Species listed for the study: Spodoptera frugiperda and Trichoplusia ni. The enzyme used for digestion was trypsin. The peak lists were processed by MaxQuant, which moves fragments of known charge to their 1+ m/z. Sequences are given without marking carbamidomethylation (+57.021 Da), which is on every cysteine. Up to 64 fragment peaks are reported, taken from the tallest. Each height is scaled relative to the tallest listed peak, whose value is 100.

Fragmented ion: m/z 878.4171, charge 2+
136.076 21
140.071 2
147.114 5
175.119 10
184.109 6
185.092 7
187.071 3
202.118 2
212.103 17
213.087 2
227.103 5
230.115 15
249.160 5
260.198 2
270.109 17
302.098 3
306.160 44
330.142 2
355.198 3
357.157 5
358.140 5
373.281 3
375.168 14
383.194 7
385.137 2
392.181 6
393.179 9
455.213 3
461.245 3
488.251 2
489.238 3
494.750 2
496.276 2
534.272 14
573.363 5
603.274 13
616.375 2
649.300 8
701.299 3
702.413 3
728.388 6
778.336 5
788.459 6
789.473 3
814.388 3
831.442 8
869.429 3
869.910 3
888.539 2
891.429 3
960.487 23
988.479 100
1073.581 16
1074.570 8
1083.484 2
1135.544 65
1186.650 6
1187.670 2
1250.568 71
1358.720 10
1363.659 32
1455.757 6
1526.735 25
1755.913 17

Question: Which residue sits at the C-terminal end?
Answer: Arginine, written R.

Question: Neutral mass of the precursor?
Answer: The value is 1754.820 Da, the product of (m/z − 1.00728) and 2.

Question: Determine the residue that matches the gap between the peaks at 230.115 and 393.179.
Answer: The peaks are 163.064 apart, matching tyrosine (Y) with residue mass 163.063.

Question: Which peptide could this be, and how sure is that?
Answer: QTYIDFPLEDLDMR (almost certain)

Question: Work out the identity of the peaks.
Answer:
| m/z | ion |
|---|---|
| 175.12 | y1+ |
| 306.16 | y2+ |
| 534.27 | y4+ |
| 649.30 | y5+ |
| 778.34 | y6+ |
| 891.43 | y7+ |
| 988.48 | y8+ |
| 494.75 | y8++ |
| 1135.54 | y9+ |
| 1250.57 | y10+ |
| 1363.66 | y11+ |
| 1526.74 | y12+ |
| 814.39 | y13++ |
| 230.12 | b2+ |
| 393.18 | b3+ |
| 212.10 | b2-H2O+ |
| 213.09 | b2-NH3+ |
| 375.17 | b3-H2O+ |
| 488.25 | b4-H2O+ |
| 489.24 | b4-NH3+ |
| 603.27 | b5-H2O+ |
| 960.49 | b8-H2O+ |
| 202.12 | a2+ |
| 869.91 | p-NH3++ |
| 392.18 | internal YID |
| 455.21 | internal PLED |
| 136.08 | imm. Y |